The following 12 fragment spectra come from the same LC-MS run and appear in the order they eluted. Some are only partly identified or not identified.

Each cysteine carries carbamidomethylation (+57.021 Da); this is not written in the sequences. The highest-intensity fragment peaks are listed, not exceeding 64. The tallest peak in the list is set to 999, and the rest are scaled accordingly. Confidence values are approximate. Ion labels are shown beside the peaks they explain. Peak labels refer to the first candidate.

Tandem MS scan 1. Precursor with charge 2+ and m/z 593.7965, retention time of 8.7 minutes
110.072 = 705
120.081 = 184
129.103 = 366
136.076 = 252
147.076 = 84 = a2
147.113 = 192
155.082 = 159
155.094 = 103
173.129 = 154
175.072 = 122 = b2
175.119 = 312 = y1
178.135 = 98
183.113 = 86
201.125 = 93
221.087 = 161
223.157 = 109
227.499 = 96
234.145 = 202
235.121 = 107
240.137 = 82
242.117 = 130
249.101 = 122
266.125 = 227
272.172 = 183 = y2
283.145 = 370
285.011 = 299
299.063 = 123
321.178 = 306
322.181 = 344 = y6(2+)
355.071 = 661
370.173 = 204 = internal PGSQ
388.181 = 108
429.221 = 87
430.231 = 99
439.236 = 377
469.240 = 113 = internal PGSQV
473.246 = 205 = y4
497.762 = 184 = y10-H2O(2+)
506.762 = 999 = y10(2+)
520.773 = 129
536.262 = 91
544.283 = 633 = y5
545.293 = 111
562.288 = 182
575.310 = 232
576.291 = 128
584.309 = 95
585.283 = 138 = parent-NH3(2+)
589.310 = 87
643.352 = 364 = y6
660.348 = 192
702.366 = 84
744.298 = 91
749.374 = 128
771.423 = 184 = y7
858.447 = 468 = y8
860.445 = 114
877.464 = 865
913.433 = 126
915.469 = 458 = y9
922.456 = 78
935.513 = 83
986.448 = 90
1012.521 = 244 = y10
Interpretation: SSPGSQVASNPR, probability 99%
Modified residues: none; Precursor error: +3.9 ppm

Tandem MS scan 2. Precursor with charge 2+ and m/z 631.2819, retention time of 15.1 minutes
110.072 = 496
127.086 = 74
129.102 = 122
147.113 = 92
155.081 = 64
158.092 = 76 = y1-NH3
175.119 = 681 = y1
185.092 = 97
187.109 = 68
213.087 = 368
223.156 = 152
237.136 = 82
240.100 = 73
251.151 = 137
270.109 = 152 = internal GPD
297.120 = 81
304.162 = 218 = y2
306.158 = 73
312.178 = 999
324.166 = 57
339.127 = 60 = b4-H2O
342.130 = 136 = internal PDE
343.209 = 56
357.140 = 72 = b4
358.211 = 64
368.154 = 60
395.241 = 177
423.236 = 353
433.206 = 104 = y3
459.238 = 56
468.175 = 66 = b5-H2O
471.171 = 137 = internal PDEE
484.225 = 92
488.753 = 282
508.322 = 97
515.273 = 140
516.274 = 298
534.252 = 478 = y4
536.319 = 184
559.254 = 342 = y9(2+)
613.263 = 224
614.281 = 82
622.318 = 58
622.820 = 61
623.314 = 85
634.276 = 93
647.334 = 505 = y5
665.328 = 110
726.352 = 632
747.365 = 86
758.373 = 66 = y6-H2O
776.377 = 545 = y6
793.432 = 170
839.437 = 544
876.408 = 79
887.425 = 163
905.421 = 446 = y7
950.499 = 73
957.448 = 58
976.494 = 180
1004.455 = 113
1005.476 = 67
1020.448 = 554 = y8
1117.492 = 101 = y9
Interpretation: SGPDEEITEER, probability 99%
Modified residues: none; Precursor error: +1.8 ppm

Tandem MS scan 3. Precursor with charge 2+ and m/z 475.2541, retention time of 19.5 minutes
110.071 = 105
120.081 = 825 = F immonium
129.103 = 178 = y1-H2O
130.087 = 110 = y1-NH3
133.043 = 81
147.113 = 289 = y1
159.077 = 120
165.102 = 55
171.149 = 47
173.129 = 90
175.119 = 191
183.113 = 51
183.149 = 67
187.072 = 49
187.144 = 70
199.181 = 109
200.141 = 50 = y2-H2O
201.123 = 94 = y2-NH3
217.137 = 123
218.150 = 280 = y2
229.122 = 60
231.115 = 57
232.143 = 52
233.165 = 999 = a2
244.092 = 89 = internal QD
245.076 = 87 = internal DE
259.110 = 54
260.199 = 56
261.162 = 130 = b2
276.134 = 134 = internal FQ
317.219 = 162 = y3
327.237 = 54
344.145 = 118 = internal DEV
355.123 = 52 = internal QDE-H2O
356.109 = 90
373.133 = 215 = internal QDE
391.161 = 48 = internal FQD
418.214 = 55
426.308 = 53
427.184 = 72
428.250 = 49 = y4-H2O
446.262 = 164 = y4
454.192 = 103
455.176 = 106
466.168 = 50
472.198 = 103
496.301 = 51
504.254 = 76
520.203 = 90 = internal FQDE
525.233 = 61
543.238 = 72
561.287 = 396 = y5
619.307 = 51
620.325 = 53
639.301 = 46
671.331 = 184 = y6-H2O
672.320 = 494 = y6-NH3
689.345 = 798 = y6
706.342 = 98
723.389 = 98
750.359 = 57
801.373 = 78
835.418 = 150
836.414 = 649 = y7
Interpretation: LFQDEVAK, probability 99%
Modified residues: none; Precursor error: +2.1 ppm

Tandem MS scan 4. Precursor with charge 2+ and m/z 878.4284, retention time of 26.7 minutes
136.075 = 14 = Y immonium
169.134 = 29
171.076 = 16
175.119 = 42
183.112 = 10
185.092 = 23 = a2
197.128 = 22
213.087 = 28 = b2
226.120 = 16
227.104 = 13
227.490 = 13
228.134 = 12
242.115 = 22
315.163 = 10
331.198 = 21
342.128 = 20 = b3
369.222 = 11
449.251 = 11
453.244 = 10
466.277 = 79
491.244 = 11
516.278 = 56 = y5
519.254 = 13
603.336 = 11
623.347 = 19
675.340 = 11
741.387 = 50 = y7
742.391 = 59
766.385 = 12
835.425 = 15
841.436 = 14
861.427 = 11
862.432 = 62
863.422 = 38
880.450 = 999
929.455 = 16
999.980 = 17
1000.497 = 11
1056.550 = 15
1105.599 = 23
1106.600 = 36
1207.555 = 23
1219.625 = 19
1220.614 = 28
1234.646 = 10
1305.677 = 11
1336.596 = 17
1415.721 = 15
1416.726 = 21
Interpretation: DPEPVYTNVPQPGNTK, probability 90%
Modified residues: none; Precursor error: -3.0 ppm

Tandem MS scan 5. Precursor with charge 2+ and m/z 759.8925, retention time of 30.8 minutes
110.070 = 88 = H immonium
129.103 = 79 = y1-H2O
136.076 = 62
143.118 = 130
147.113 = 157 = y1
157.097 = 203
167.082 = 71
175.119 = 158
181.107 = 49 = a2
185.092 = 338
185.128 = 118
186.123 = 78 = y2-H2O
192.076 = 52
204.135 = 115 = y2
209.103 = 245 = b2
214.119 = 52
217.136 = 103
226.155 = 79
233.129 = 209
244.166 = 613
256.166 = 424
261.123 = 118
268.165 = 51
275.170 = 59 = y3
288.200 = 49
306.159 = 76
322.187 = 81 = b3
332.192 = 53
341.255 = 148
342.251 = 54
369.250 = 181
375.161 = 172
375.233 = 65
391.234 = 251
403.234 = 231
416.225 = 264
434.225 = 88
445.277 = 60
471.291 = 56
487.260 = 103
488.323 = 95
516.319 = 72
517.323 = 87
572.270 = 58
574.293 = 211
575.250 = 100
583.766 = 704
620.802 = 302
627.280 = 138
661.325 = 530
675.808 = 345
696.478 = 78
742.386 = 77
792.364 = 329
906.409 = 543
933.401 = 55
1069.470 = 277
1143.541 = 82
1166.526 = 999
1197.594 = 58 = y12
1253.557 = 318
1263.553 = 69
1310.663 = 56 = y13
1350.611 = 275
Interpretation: AHLGSCTLGTFVAGK, probability 90%
Modified residues: only the fixed ones; Precursor error: +2.9 ppm
Probably mixed in: GLPSPYNMSSAPGSR/2 at m/z 760.86, with y1 175.119, b3 268.165, y4 416.225, y5 487.260, y6 574.293, y7 661.325, y8 792.364, y9 906.409, y10 1069.470, y11 1166.526, y12 1253.557, y13 1350.611

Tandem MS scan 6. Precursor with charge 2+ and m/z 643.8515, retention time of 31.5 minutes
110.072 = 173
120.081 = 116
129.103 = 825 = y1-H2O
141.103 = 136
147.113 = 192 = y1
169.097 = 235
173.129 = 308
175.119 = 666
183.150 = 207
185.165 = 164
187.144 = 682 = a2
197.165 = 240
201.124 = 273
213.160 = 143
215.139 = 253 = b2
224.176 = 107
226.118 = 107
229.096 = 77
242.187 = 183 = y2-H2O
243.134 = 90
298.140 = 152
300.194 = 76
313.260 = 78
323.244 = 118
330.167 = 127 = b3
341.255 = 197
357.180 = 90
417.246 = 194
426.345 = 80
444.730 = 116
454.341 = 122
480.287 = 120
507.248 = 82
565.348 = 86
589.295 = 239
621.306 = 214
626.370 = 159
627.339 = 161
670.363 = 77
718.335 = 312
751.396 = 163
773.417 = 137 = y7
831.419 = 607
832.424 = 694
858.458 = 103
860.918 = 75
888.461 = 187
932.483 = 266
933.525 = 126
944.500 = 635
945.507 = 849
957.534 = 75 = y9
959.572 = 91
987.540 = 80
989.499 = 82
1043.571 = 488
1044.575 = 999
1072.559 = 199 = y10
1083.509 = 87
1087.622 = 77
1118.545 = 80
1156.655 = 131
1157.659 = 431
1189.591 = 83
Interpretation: TLDALENAQAIK, probability 90%
Modified residues: none; Precursor error: +0.5 ppm

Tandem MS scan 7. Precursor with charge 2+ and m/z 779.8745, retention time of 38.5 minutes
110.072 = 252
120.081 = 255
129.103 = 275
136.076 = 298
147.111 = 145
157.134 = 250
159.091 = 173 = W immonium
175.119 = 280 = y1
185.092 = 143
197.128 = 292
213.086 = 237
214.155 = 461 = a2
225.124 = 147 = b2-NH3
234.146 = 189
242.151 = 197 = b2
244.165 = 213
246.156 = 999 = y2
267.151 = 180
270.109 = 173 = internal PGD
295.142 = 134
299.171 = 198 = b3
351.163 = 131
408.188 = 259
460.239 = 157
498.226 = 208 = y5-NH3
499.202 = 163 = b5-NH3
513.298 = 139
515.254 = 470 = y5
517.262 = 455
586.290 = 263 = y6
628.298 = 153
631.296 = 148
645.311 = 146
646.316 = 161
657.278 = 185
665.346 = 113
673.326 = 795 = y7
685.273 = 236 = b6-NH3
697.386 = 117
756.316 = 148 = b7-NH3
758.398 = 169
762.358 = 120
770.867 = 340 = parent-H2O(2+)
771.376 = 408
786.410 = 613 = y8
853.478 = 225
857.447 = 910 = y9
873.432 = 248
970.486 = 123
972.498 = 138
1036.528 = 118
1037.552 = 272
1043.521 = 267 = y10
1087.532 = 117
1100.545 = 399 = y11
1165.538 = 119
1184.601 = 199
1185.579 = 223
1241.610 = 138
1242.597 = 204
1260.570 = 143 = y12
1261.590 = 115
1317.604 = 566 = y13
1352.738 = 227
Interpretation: QLGCGWAISAPGDAR, probability 99%
Modified residues: only the fixed ones; Precursor error: -0.9 ppm

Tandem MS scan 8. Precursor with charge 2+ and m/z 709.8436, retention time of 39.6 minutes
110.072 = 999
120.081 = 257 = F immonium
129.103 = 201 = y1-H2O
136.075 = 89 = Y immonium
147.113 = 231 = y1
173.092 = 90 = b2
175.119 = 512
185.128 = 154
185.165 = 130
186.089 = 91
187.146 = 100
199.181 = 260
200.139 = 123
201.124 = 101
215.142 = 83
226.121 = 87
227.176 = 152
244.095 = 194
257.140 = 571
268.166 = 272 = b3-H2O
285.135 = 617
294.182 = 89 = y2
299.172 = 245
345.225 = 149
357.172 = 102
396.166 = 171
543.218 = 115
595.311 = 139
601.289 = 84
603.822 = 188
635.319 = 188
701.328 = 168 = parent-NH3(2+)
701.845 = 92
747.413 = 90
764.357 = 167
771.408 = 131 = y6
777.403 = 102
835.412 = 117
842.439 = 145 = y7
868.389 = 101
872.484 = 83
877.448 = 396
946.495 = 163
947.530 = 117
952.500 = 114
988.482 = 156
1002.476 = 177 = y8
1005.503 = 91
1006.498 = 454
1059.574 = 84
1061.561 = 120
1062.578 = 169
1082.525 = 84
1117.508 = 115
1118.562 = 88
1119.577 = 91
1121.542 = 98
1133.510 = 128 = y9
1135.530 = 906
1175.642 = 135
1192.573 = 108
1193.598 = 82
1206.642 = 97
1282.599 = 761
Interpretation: ATIMCASYVQFK, probability 90%
Modified residues: only the fixed ones; Precursor error: -0.5 ppm
Probably mixed in: HFEELETIMDR/2 at m/z 710.33, with y1 175.119, b2 285.135, b4 543.218, y5 635.319, y7 877.448, y9 1135.530, y10 1282.599

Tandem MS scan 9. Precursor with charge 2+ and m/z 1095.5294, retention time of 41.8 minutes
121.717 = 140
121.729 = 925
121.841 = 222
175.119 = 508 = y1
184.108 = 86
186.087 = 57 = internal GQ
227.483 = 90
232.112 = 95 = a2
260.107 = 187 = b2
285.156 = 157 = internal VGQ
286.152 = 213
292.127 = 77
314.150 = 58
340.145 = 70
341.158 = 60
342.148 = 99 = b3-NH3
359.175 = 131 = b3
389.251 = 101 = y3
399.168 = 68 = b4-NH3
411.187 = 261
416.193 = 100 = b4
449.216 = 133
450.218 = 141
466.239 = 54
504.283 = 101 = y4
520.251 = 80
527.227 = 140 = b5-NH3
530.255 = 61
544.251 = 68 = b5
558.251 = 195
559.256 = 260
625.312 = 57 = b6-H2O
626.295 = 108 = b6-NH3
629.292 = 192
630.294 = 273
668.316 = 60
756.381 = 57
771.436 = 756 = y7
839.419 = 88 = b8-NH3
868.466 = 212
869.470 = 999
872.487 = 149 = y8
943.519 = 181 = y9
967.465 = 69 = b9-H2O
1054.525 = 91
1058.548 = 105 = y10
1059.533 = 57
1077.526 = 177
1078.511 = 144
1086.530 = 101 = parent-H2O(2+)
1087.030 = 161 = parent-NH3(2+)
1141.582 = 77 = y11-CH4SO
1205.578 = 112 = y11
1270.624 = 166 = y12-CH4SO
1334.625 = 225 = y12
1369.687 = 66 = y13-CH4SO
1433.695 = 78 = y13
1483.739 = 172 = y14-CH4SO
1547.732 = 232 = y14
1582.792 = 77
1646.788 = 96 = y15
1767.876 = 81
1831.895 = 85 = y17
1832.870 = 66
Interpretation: QMVGQVNVEM[Oxidation]DATPGIDLTR, probability 99%
Modified residues: oxidation on M10; Precursor error: -0.6 ppm

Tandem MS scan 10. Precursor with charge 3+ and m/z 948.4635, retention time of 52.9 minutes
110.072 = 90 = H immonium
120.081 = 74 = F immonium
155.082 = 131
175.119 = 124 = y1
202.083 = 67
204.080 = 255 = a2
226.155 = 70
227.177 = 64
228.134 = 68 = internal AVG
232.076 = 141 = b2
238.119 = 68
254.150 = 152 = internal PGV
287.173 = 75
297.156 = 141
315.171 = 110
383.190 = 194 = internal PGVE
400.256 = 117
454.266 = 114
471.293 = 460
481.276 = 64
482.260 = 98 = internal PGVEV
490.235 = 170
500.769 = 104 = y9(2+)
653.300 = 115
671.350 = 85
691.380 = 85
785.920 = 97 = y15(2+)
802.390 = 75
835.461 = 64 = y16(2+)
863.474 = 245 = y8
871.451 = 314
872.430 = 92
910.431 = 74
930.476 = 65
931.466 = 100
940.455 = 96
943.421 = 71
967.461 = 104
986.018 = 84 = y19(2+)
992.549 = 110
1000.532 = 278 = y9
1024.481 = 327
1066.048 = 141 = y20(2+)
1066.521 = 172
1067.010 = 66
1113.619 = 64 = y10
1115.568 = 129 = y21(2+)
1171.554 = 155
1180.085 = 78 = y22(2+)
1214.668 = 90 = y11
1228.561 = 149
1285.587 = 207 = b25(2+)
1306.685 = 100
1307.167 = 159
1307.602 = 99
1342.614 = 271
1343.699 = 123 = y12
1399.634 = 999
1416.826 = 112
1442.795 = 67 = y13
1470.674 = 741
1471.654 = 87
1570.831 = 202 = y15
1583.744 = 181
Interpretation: CAPGVEVCTEAVGAVETIHGQFSVAVR, probability 99%
Modified residues: only the fixed ones; Precursor error: -1.9 ppm

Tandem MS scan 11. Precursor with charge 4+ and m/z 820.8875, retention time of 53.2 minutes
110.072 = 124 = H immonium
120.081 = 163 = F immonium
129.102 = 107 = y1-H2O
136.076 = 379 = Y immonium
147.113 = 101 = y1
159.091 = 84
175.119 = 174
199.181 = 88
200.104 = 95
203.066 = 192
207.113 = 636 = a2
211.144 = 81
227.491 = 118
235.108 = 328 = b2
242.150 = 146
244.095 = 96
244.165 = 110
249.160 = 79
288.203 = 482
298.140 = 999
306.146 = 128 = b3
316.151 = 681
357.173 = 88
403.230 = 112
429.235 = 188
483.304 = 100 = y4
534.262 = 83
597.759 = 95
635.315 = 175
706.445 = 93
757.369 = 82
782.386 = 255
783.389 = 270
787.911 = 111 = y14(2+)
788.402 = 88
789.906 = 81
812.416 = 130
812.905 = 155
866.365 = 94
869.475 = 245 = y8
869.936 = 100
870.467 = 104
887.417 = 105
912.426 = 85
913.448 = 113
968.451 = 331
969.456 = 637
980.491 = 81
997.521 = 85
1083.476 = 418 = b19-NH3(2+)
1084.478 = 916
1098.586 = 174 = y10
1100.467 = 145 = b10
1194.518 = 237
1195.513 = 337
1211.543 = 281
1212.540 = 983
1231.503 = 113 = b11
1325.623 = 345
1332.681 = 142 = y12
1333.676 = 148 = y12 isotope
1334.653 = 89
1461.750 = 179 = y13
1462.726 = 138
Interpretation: AYAANSHQEQMLAQYIESFTQGSIEAHKK, probability 90%
Modified residues: none; Precursor error: -12.5 ppm
Probably mixed in: DSLLQDGEFTMDLR/2 at m/z 820.39, with y1 175.119, b2 203.066, y2 288.203, b3 316.151, y3 403.230, b4 429.235, y5 635.315, y6 782.386, y8 968.451

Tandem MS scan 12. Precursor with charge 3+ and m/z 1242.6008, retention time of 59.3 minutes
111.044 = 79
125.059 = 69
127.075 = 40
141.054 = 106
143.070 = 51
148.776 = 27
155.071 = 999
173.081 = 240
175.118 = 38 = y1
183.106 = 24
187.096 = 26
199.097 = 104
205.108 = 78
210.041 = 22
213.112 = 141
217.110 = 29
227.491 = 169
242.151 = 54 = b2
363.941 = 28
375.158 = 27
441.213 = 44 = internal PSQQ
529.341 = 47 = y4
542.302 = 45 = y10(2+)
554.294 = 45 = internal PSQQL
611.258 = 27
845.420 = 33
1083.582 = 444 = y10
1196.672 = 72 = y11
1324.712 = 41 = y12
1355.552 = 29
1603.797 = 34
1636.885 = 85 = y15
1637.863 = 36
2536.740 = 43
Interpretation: IQFSVEMCFDNQVSLGFSPSQQLPGADVDLQLR, probability 60%

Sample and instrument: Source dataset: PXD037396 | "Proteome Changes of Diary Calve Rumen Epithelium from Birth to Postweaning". The sample material stems from Bos taurus. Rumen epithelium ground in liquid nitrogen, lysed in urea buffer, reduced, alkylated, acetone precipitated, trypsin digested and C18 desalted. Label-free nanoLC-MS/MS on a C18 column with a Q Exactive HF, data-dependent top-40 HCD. Recorded for this sample: strain: Holstein; material: rumen epithelium. Enzymatic digestion was performed using trypsin. For these measurements the instrument was Q Exactive HF and fragmentation was done by HCD.